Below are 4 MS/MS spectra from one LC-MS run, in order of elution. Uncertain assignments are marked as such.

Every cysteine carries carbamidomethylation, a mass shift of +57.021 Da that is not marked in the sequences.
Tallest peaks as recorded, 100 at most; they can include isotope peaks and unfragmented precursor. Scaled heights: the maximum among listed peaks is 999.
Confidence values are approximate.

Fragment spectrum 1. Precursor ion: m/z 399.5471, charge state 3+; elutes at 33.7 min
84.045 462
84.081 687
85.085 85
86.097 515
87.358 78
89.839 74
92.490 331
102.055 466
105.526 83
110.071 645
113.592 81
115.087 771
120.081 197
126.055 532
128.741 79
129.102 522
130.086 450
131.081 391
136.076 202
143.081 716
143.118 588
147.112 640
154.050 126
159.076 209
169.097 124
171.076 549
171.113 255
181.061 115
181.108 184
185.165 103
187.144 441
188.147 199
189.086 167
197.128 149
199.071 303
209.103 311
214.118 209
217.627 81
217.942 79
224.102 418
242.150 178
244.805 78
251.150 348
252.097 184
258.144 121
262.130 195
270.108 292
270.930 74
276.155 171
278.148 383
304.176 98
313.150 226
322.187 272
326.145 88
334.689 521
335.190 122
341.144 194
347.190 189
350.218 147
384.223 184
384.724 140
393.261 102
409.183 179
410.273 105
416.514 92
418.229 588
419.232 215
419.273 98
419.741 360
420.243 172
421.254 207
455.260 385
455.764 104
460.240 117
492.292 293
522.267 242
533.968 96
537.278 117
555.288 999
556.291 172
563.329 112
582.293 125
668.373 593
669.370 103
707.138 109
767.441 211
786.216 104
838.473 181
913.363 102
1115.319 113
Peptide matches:
* ESAAAVLHAAEK [99%]
Assigned peaks:
- y1, 147.11
- y2, 276.16
- y3, 347.19
- y4, 418.23
- y5, 555.29
- y5 2+, 278.15
- y6, 668.37
- y6 2+, 334.69
- y7, 767.44
- y7 2+, 384.22
- y8, 838.47
- y8 2+, 419.74
- y9 2+, 455.26
- y1-H2O, 129.10
- y1-NH3, 130.09
- y2-H2O, 258.14
- y5-H2O, 537.28
- b2-H2O, 199.07
- b3-H2O, 270.11
- b4-H2O, 341.14
- a1, 102.06
- a2, 189.09
- int(AAA), 214.12
- int(AAV), 242.15
- int(LHA), 322.19
- int(VLH), 350.22
- int(HAAE), 409.18
- int(AVLH), 421.25
- imm(E-H2O), 84.05
- imm(K-NH3), 84.08
- imm(L/I), 86.10
- imm(H), 110.07
- imm(K-NH3) 13C, 85.09
- y6 2+ 13C, 335.19
- y7 2+ 13C, 384.72
- y4 13C, 419.23
- y8 2+ 13C, 420.24
- y9 2+ 13C, 455.76
- y5 13C, 556.29
- y6 13C, 669.37

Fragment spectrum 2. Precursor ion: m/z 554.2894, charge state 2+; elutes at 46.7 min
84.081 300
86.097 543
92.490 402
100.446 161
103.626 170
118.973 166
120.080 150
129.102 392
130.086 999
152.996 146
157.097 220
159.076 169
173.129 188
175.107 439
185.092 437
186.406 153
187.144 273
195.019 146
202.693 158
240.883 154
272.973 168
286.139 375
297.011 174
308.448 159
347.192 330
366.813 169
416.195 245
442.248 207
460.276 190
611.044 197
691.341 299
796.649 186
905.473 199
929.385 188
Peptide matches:
* TTTLCALAEK [90%]
Assigned peaks:
- y3, 347.19
- y4, 460.28
- y6, 691.34
- y8, 905.47
- y1-H2O, 129.10
- y1-NH3, 130.09
- b2-H2O, 185.09
- b3-H2O, 286.14
- a2, 175.11
- int(CALA), 416.20
- imm(K-NH3), 84.08
- imm(L/I), 86.10

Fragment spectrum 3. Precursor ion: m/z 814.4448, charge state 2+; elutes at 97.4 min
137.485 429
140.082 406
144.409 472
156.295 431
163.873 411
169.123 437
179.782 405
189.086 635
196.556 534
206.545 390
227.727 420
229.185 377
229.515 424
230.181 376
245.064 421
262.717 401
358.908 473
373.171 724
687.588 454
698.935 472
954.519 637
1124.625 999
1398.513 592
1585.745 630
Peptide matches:
* STTTIGLVQALGAHMK [60%]
* other [40%]
Assigned peaks:
- y9, 954.52
- y11, 1124.63
- b2, 189.09
- b4-H2O, 373.17

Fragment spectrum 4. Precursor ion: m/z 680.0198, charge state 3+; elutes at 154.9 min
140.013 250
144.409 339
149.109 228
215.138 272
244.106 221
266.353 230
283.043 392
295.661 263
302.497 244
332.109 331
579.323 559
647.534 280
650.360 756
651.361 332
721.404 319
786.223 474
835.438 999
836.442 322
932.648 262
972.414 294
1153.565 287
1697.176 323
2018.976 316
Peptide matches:
* MSMLEALAAATINAAYALGR [60%]
* other [40%]
Assigned peaks:
- y5, 579.32
- y6, 650.36
- y7, 721.40
- y8, 835.44
- b3-H2O, 332.11
- y6 13C, 651.36
- y8 13C, 836.44

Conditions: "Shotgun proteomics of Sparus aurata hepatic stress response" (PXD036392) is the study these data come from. Sample: Sparus aurata. The sample: material: liver; trial: hypoxia; time: 48 h. Proteins were digested with trypsin. These spectra were measured on Q Exactive.